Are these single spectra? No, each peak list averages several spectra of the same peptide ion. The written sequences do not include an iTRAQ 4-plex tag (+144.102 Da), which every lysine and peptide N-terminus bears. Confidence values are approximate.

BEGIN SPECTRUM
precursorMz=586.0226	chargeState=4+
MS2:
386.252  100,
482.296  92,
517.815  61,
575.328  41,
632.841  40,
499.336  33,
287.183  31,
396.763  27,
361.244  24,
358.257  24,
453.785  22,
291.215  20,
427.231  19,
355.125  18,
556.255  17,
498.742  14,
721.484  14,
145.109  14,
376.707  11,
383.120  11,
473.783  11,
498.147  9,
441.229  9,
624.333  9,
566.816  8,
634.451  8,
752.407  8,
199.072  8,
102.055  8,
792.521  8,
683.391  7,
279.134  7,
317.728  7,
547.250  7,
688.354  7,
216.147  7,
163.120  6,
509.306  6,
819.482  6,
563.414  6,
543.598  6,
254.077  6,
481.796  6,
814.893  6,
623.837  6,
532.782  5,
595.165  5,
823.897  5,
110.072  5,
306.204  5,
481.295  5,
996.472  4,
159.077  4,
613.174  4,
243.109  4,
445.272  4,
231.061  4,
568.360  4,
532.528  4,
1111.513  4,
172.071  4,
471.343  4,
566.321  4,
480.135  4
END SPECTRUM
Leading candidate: AAVLS[+79.9663]DS[+79.9663]EDDAGNASAKK
Confidence in the match: secure, 99%
Runners-up: none
Molecular formula: C82[13C]9H155N24[15N]3O40P2
Theoretical neutral mass: 2340.0613 Da
Bond coverage: 14 of 17
From protein: Protein IWS1 homolog (Iws1, Q8C1D8)
Location: 339-356
Species: Mus musculus
Order not shown by the fragments: S5-E8
Labelled peaks: 291.215 (y1), 563.414 (y2), 634.451 (y3), 317.728 (y3^2), 721.484 (y4), 361.244 (y4^2), 792.521 (y5), 396.763 (y5^2), 453.785 (y6^2), 482.296 (y7^2), 517.815 (y8^2), 575.328 (y9^2), 632.841 (y10^2), 216.147 (b1), 287.183 (b2), 386.252 (b3), 499.336 (b4), 445.272 (y6-NH3^2), 473.783 (y7-NH3^2), 509.306 (y8-NH3^2), 566.321 (y9-H2O^2), 566.816 (y9-NH3^2), 623.837 (y10-H2O^2), 624.333 (y10-NH3^2), 688.354 (y11-H2O^2), 568.360 (b5-H3PO4), 683.391 (b6-H3PO4), 358.257 (a3), 471.343 (a4), 159.077 (internal AS), 172.071 (internal GN), 231.061 (internal DD), 243.109 (internal AGN), 102.055 (imm. E), 145.109 (cleaved tag)

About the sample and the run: This one is from Mus musculus. How were the ions fragmented? By HCD.